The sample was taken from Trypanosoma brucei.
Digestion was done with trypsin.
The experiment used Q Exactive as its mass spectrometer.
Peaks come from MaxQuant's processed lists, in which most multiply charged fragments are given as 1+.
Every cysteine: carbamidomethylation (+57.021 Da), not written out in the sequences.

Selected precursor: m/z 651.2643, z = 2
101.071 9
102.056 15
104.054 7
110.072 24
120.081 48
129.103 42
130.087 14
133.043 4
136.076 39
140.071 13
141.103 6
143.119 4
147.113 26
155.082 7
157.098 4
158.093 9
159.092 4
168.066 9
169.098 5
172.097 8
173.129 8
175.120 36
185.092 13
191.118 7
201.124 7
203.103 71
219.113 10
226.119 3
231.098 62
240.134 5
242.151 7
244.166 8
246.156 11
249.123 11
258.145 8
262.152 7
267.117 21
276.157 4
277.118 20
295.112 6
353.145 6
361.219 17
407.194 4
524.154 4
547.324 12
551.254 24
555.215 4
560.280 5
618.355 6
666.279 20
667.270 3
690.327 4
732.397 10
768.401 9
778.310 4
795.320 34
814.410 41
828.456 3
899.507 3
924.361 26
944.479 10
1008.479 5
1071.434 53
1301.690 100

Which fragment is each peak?
y1 = 147.113, y2 = 276.157, y3 = 407.194, y5 = 551.254, y6 = 666.279, y7 = 795.320, y8 = 924.361, y9 = 1071.434, b2 = 231.098, y1-18 = 129.103, y1-17 = 130.087, y2-18 = 258.145, a2 = 203.103, imm. E = 102.056, imm. M = 104.054, imm. F = 120.081

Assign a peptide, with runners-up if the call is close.
  TEFEEN[Deamidated]GSMEK 99%

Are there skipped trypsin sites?
Zero.